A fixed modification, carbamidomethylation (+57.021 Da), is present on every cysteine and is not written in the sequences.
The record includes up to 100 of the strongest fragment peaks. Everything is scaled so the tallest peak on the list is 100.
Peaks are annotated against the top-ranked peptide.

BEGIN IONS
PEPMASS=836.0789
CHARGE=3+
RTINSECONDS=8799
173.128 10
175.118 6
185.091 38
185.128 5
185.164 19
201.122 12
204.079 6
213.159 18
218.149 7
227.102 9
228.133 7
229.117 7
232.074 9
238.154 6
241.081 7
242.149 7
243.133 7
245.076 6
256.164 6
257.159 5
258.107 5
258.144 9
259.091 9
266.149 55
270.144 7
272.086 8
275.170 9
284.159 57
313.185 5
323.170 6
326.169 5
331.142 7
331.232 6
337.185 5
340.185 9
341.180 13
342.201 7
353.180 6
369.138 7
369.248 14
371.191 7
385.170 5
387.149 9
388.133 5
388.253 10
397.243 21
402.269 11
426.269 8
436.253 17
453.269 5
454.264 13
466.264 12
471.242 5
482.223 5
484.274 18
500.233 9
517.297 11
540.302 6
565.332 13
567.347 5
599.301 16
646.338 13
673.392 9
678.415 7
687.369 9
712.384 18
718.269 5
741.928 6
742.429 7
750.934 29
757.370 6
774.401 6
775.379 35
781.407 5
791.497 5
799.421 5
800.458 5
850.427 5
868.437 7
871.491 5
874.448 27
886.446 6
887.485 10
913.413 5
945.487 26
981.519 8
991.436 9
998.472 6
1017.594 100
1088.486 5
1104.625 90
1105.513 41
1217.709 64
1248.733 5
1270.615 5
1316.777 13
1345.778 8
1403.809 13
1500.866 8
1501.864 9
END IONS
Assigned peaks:
275.170: y2
388.253: y3
517.297: y4
646.338: y5
775.379: y6
874.448: y7
945.487: y8
1105.513: y9
213.159: b2
342.201: b3
471.242: b4
599.301: b5
712.384: b6
799.421: b7
886.446: b8
257.159: y2-18
258.144: y2-17
757.370: y6-18
1088.486: y9-17
781.407: b7-18
868.437: b8-18
981.519: b9-18
1270.615: b12-18
185.164: a2
331.142: int CAV
353.180: int EQI-18
369.138: int EEQ-18
371.191: int EQI
387.149: int EEQ
388.133: int EEE
500.233: int IEEQ
Proposed peptide: VIEEQISSLSDSICAVEEELQK (prob. 99%)
Modifications: only the fixed ones
Molecular formula: C105H176N26O42S
Calculated mass: 2505.2156 Da
Precursor error: -0.3 ppm
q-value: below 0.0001
Precursor neutral mass: 2505.215 Da
Order taken from the database: V1-I2, L9-I13, Q21-K22

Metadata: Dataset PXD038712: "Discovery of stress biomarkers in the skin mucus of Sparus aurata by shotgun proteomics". Source species: Sparus aurata. Proteins were proteolysed with trypsin. The instrument used was Q Exactive.